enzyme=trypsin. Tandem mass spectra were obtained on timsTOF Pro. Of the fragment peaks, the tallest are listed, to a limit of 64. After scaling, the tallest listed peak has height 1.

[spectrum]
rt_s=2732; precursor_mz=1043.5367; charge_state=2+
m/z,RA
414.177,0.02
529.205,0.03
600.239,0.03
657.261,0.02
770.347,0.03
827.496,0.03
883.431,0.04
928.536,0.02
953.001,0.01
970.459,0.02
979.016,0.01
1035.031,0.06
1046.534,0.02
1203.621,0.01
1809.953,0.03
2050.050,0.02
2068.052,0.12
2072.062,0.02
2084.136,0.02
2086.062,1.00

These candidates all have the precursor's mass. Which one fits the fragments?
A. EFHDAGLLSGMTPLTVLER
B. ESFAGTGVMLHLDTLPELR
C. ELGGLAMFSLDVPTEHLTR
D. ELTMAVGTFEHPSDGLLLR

The peptide is EFHDAGLLSGMTPLTVLER (A).

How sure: 99%
Peak labels:
mz,ion
2086.06,p
1035.03,p-NH3²⁺
883.43,b8
1809.95,y17
529.21,b4
827.50,y7
770.35,b7
600.24,b5
970.46,b9
928.54,y8
657.26,b6
414.18,b3
1203.62,y11
979.02,y18²⁺